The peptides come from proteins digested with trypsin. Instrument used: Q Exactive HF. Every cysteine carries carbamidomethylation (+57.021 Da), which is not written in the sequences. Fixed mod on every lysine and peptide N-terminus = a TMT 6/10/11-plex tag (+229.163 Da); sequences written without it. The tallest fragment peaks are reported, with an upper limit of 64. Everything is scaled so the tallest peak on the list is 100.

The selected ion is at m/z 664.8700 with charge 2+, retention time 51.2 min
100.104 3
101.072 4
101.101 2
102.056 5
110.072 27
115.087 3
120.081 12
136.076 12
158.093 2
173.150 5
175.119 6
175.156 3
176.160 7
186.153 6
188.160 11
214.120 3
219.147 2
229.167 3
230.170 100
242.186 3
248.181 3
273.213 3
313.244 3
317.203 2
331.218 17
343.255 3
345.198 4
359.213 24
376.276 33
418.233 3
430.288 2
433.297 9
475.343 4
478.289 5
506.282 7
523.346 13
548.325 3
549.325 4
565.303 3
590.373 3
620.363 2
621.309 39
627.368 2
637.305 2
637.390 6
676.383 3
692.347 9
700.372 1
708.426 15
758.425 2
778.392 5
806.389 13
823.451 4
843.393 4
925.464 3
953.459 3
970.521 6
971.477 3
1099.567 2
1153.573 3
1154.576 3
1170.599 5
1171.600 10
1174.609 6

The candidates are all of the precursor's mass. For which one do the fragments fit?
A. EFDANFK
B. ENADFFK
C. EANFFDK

It is A, EFDANFK.

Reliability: very strong
Peak annotations: 102.056 Imm-E, 120.081 Imm-F, 230.170 tag ion, 331.218 a1, 359.213 b1, 376.276 y1, 478.289 a2, 506.282 b2, 523.346 y2, 620.363 y3-NH3, 621.309 b3, 637.390 y3, 692.347 b4, 708.426 y4, 778.392 a5, 806.389 b5, 823.451 y5, 925.464 a6, 953.459 b6, 970.521 y6